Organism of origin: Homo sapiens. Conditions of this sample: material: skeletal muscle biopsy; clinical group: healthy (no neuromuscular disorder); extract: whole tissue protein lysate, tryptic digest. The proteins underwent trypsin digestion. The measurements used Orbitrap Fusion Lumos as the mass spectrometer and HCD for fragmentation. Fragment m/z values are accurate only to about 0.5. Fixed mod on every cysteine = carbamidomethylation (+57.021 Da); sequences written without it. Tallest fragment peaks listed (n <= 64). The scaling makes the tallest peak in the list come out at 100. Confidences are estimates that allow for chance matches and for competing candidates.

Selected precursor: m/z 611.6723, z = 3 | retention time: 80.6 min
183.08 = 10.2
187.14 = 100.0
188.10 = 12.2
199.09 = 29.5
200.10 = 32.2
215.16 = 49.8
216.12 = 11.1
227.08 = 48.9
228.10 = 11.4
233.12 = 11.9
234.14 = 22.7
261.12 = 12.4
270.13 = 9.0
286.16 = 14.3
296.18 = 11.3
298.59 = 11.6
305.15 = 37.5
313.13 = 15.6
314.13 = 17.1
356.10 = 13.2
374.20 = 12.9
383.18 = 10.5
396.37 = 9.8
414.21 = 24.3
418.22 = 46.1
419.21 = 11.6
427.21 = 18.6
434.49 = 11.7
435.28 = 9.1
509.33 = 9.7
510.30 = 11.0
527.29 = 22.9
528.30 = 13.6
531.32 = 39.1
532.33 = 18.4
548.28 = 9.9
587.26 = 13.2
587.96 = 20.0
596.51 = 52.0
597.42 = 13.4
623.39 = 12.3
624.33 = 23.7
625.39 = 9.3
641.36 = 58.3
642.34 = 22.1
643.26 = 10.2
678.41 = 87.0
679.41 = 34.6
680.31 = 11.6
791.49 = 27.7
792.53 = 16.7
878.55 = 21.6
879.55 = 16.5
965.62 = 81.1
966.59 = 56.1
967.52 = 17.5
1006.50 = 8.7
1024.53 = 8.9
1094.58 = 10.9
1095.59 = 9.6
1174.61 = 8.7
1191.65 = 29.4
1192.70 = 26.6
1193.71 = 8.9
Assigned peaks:
234.14,y2 +SK
305.15,y3 +A
418.22,y4 +I
531.32,y5 +I
678.41,y6 +F
791.49,y7 +L
396.37,y7(2+)
878.55,y8 +S
965.62,y9 +S
1094.58,y10 +E
548.28,y10(2+)
1191.65,y11 +P
596.51,y11(2+)
215.16,b2 +TL
286.16,b3 +A
414.21,b4 +Q
527.29,b5 +L
1174.61,y11-NH3
509.33,b5-H2O
510.30,b5-NH3
624.33,b6-H2O
1024.53,b10-H2O
187.14,a2
419.21,y4 iso1
532.33,y5 iso1
625.39,b6-H2O iso1
679.41,y6 iso1
792.53,y7 iso1
966.59,y9 iso1
1095.59,y10 iso1
1192.70,y11 iso1
Peptide candidates:
1) TLAQLN(+0.98)PESSLFIIASK (prob. 0.60)
2) TLAQLNPESSLFIIASK isolated at M+1 (prob. 0.05)
Measured neutral mass: 1831.995 Da